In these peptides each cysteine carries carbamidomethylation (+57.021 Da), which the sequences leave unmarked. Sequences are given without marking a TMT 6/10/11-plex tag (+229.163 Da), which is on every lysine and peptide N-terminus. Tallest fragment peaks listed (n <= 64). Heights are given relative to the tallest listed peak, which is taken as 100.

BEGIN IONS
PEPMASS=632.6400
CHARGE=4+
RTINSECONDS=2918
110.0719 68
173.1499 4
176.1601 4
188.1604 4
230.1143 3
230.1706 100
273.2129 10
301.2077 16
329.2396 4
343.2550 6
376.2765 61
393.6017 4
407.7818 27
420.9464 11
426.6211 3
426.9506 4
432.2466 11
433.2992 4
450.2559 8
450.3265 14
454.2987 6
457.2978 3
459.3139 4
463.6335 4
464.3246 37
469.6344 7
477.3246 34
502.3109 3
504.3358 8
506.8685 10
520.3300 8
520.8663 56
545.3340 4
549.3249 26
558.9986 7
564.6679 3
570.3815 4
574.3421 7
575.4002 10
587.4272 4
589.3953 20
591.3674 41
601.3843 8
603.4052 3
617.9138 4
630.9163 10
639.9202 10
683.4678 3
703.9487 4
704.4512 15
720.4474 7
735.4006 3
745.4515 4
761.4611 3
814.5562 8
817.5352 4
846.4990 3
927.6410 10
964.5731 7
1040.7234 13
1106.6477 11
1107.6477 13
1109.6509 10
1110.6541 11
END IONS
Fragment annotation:
376.2765  y1 +K
343.2550  b1 +L
814.5562  b3 +KN
407.7818  b3 2+
927.6410  b4 +I
464.3246  b4 2+
1040.7234  b5 +I
520.8663  b5 2+
1109.6509  y8-H2O
735.4006  y11-H2O 2+
110.0719  imm. H
230.1706  cleaved tag
1110.6541  y8-H2O iso1
Match: LKNIIVM[Oxidation]NVDSLSIHK - 0.90
Mods: oxidation on M7
Elemental formula: C105[13C]12H202N25[15N]3O30S
Calculated monoisotopic mass: 2526.5176 Da
Precursor error: +5.3 ppm
Share of listed intensity explained: 49%
Cleavages seen: 5 of 15
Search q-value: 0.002
Species: Mus musculus
Order taken from the database: K2-N3, V6-H15

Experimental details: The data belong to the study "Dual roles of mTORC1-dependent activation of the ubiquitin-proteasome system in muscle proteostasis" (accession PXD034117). The sample derives from Mus musculus. For digestion, trypsin was used. Run on Q Exactive HF.